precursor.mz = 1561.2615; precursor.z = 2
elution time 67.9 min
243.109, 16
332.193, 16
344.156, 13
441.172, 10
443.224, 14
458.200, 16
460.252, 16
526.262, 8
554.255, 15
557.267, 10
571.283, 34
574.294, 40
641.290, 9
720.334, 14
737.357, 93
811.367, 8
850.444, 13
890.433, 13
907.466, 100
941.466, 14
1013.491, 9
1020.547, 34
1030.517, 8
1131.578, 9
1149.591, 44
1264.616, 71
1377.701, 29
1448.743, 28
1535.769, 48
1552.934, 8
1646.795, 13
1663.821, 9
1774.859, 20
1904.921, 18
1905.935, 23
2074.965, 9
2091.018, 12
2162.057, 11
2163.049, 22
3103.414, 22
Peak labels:
907.466	y8
737.357	y6
1264.616	y11
1535.769	y14
1149.591	y10
574.294	y5
571.283	b5
1020.547	y9
1377.701	y12
1448.743	y13
1905.935	y17
2163.049	y19
1774.859	y16-NH3
458.200	b4
332.193	y3
243.109	internal-QN
460.252	y4
554.255	b5-NH3
720.334	y6-NH3
941.466	b9-H2O
443.224	y4-NH3
344.156	b3
850.444	y7
1646.795	y15-NH3
890.433	y8-NH3
441.172	b4-NH3
557.267	y5-NH3
641.290	b6-NH3
1663.821	y15
1013.491	b10-NH3
2074.965	y18-NH3
1131.578	y10-H2O
1030.517	b10
Best candidate: NTQNLSSTLAWNQQSAIDELGIYNQNAK 99%
Elemental formula: C133H209N39O48
Calculated monoisotopic mass: 3120.5112 Da
Matched intensity: 90%
Cleavages seen: 19 of 27
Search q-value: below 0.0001
Source protein: S46 family peptidase (FUT82_12200, A0A0B7GRI3)
Measured neutral mass: 3120.508 Da

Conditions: Recorded for this sample: organism: Treponema phagedenis; material: cell pellet. Digestion protease: trypsin. The instrument used was Q Exactive.